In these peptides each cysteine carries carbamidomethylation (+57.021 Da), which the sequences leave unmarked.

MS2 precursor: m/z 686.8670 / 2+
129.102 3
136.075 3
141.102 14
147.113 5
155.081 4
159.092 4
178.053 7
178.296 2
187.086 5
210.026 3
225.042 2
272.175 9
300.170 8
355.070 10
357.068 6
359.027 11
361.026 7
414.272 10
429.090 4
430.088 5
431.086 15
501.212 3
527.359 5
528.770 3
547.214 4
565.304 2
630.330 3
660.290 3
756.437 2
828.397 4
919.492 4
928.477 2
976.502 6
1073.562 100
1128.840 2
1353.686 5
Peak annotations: 1073.562 (y10); 414.272 (y4); 272.175 (a2); 300.170 (b2); 976.502 (y9); 147.113 (y1); 527.359 (y5); 159.092 (W immonium); 919.492 (y8); 547.214 (internal-PGYND); 155.081 (internal-PG); 630.330 (y11++); 528.770 (y10-NH3++); 129.102 (y1-H2O); 136.075 (Y immonium); 756.437 (y7)
Suggested sequence: IWPGYNDLPAVK
ID confidence: 0.99
Formula: C66H97N15O17; Monoisotopic mass: 1371.7187 Da; Error: +0.6 ppm; Matched intensity: 60%; Cleavages seen: 8 of 11; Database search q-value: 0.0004; Organism: Mus musculus; Precursor neutral mass: 1371.719 Da; Order not shown by the fragments: N6-D7, P9-V11

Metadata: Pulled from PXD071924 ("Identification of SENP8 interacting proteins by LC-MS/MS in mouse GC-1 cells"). Organism(s): Mus musculus. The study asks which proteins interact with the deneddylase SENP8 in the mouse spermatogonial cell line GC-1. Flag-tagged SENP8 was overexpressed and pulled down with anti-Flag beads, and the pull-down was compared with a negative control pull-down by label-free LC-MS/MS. Conditions of this sample: strain: GC-1 spermatogonial cell line; material: cell lysate; genotype: Flag-SENP8 overexpression; extract: anti-Flag immunoprecipitation, in-gel digest. Peptides were produced with trypsin as the protease. The experiment used Orbitrap Fusion Lumos as its mass spectrometer. The software merged each recognised isotope cluster into one peak at charge 1.